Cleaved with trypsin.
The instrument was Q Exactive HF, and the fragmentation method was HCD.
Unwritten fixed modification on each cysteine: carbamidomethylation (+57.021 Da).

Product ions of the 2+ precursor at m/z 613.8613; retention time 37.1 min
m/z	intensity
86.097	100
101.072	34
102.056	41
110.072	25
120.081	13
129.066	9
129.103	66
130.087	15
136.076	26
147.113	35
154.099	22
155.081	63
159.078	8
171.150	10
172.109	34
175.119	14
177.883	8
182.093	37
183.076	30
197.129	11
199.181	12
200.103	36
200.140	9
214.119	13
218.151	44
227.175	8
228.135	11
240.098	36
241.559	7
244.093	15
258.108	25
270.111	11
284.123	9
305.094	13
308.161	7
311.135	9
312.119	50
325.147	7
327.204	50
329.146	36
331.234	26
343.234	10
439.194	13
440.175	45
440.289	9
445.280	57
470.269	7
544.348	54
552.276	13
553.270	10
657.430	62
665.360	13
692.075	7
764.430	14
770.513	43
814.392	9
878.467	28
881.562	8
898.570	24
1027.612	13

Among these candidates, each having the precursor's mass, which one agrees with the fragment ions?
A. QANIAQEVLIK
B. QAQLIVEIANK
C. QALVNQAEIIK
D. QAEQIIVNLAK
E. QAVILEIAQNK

It is D, QAEQIIVNLAK.

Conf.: 0.99
Fragment annotation:
147.113  y1
218.151  y2
331.234  y3
445.280  y4
544.348  y5
657.430  y6
770.513  y7
898.570  y8
1027.612  y9
200.103  b2
329.146  b3
129.103  y1-H2O
130.087  y1-NH3
200.140  y2-H2O
182.093  b2-H2O
183.076  b2-NH3
311.135  b3-H2O
312.119  b3-NH3
439.194  b4-H2O
440.175  b4-NH3
552.276  b5-H2O
665.360  b6-H2O
764.430  b7-H2O
878.467  b8-H2O
101.072  a1
172.109  a2
199.181  internal-II-CO
214.119  internal-VN
227.175  internal-II
228.135  internal-NL
240.098  internal-EQ-H2O
258.108  internal-EQ
327.204  internal-IVN
440.289  internal-IIVN
86.097  imm. L/I
102.056  imm. E